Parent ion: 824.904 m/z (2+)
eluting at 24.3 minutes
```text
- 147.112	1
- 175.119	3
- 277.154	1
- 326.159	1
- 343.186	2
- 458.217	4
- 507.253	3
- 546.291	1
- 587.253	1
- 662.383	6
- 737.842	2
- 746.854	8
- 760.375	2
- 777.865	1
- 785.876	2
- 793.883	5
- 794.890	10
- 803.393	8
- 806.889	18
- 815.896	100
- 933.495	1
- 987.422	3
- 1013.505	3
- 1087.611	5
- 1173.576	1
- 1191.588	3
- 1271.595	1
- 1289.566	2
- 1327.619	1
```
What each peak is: 175.12 = y1 +R, 662.38 = y6, 933.50 = y8 +RD, 1191.59 = y10 +EE, 343.19 = b2 +WR, 458.22 = b3 +D, 587.25 = b4 +E, 987.42 = b7 +ERD, 737.84 = b12 2+, 760.38 = y7-NH3, 1173.58 = y10-H2O, 1289.57 = y11-NH3, 326.16 = b2-NH3, 815.90 = parent-H2O 2+
Possible sequences:
#1 WRDEERDTLSSVR 99%
Mods: none
Formula: C68H109N23O25
Matched intensity: 65%
Backbone bonds with an ion: 6 of 12
Precursor neutral mass: 1647.793 Da
Order taken from the database: W1-R2, R6-D7, T8-V12

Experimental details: The analysed material came from Arabidopsis thaliana. The sample: strain: PSB-D; material: cell suspension culture. Proteins were cut into peptides with trypsin. The instrument in this experiment was Q Exactive.